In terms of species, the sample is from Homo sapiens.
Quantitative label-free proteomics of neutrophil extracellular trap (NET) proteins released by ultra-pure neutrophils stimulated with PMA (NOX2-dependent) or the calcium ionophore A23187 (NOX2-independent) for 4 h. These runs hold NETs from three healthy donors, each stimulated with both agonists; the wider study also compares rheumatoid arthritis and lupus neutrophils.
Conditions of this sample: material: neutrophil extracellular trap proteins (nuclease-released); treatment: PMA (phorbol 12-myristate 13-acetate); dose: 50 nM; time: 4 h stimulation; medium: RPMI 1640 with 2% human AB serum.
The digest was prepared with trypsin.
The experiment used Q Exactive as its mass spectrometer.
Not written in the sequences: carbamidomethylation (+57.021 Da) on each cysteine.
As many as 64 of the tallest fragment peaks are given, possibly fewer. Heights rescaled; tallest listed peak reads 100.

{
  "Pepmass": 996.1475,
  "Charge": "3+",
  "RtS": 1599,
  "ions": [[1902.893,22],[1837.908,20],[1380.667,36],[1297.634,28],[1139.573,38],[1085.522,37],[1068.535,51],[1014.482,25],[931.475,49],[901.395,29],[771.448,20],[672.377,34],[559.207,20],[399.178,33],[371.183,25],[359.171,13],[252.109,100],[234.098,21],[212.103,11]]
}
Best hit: GGHFCGATLIAPNFVM(+15.99)SAAHCVANVNVR
Conf.: 90%
Runners-up: none close
PTMs: oxidation on M16; Chemical formula: C128H200N40O37S3; Calculated monoisotopic mass: 2985.4160 Da; Mass error: +1.6 ppm; Matched intensity: 91%; From protein: Neutrophil elastase (ELANE, P08246); Species: Homo sapiens; Precursor neutral mass: 2985.421 Da
Peak identities: {"252.11": "b3", "1068.54": "y9", "931.48": "y8", "1139.57": "y10", "1085.52": "b11", "672.38": "y6", "399.18": "b4", "901.40": "b9", "1297.63": "y12", "371.18": "a4", "1014.48": "b10", "234.10": "b3-H2O", "559.21": "b5", "771.45": "y7", "1837.91": "y17-CH4SO", "359.17": "internal-PNF", "212.10": "internal-PN"}